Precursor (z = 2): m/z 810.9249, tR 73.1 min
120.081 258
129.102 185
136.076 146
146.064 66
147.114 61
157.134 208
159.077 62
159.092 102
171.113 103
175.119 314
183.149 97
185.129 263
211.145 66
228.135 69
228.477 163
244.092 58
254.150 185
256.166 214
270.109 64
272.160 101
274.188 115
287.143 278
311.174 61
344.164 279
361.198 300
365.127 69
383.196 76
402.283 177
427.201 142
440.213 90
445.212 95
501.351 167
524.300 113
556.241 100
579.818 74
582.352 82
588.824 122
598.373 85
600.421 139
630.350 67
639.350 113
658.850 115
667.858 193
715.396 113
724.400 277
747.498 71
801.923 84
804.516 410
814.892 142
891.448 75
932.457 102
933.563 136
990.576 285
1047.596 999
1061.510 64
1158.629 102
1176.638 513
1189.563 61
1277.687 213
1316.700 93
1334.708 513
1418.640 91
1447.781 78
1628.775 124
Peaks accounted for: 175.119 y1, 274.188 y2, 402.283 y3, 501.351 y4, 600.421 y5, 804.516 y7, 990.576 y9, 1047.596 y10, 524.300 y10^2, 1176.638 y11, 588.824 y11^2, 1277.687 y12, 639.350 y12^2, 1334.708 y13, 667.858 y13^2, 1447.781 y14, 724.400 y14^2, 287.143 b2, 344.164 b3, 445.212 b4, 1158.629 y11-H2O, 579.818 y11-H2O^2, 1316.700 y13-H2O, 658.850 y13-H2O^2, 715.396 y14-H2O^2, 427.201 b4-H2O, 556.241 b5-H2O, 146.064 a1, 801.923 p-H2O^2, 159.077 int. GT, 171.113 int. LG, 244.092 int. EGG, 254.150 int. LGT-H2O, 272.160 int. LGT, 120.081 F immonium
Interpretation: (ac)-MLGTEGGEGFVVKVR (0.99)
Modified residues: acetylation on the N-terminus
Chemical formula: C71H117N19O22S
Calculated mass: 1619.8341 Da
Precursor error: +0.7 ppm
Intensity explained: 68%
Backbone bonds with an ion: 12 of 14
From protein: Heterogeneous nuclear ribonucleoprotein H (HNRNPH1, P31943)
Location: 2-16
Taxon: Homo sapiens
Measured neutral mass: 1619.835 Da
Residues the ladder does not order: G7-E8, G9-F10
Probable second peptide in the scan: ALALNCFAPINDQEGAEAKDWR [z=3] - 185.129 b2, 256.166 b3, 361.198 y2, 932.457 y8, 1061.510 y9, 1189.563 y10, 1418.640 y12, 1628.775 b16

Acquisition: Sample origin: Homo sapiens. Experimental condition: strain: HEK-293T; material: nuclear extract; extract: mNeonGreen-Trap immunoprecipitation. The proteins had been digested by trypsin. Note that the data were acquired on Orbitrap Exploris 480 with HCD fragmentation.